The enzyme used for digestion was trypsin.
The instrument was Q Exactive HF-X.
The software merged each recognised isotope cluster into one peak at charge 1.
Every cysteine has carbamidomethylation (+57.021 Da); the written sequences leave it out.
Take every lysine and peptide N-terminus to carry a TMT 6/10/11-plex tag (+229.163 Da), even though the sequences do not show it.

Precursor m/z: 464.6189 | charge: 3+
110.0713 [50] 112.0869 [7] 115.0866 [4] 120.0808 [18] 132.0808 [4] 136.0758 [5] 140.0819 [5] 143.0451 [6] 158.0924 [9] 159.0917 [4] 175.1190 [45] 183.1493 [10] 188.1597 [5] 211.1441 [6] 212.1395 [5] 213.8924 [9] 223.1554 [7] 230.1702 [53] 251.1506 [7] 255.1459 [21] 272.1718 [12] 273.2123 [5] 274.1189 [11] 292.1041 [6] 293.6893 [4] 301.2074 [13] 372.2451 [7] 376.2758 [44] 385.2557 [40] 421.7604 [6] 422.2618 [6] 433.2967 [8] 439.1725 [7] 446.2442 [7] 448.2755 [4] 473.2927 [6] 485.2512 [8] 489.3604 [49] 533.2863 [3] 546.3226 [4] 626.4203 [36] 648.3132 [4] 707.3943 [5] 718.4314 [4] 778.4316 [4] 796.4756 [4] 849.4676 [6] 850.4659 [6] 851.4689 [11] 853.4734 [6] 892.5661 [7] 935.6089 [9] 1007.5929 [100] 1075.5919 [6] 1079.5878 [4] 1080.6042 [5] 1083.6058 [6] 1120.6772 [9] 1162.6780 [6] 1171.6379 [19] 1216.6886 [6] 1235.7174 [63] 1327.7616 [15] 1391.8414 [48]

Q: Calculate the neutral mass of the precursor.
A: Taking the proton mass 1.00728 off the m/z and then multiplying by 3 gives 1390.835 Da.

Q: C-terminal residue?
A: That is arginine (R).

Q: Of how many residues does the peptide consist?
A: 8 residues in total.

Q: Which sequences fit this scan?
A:
  AFSKDLPR (prob. 0.99)

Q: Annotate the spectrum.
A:
1007.5929  b5
230.1702  cleaved tag
1391.8414  parent
175.1190  y1
385.2557  y3
255.1459  y2-NH3
120.0808  imm(F)
301.2074  b1
272.1718  y2
158.0924  y1-NH3
1120.6772  b6
112.0869  imm(R-NH3)
892.5661  b4
707.3943  int FSKD
273.2123  a1
448.2755  b2
546.3226  y7++

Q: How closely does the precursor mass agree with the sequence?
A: The calculated m/z comes out at 464.6186, for an error of +0.7 ppm.

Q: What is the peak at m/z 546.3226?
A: The ion y7++ gives the peak at m/z 546.3226; it corresponds to the last 7 residues (FSKDLPR), charge 2+.

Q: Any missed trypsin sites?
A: Missed after K4; count 1.

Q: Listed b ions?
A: b1, b2, b4, b5 and b6.